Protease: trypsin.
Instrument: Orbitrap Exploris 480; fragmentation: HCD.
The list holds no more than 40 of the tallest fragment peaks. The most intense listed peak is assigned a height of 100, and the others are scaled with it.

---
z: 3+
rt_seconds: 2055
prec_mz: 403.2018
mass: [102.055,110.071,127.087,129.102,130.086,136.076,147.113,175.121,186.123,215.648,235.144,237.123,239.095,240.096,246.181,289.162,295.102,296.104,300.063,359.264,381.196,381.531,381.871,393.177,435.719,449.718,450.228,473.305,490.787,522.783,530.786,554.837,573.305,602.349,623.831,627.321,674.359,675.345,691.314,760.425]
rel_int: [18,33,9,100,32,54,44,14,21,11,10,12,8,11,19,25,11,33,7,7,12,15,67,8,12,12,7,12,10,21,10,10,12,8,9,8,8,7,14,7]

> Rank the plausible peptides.
1. M[+15.9949]GDKSAENIVK, 0.90

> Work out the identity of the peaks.
147.113: y1 +K
246.181: y2 +V
359.264: y3 +I
473.305: y4 +N
602.349: y5 +E
760.425: y7 +SA
530.786: y10++ +GDK
129.102: y1-H2O
130.086: y1-NH3
381.871: prec-CH4SO+++
102.055: imm E

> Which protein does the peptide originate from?
DNA ligase (ligA, A0A139KQI5, Bacteroides intestinalis), residues 512 to 522.

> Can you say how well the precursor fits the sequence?
The expected m/z is 403.2044, making the error -6.5 ppm.

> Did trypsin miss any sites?
1, namely after K4.

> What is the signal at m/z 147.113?
Assignment for m/z 147.113: y1, i.e. the last residue (K), charge 1+.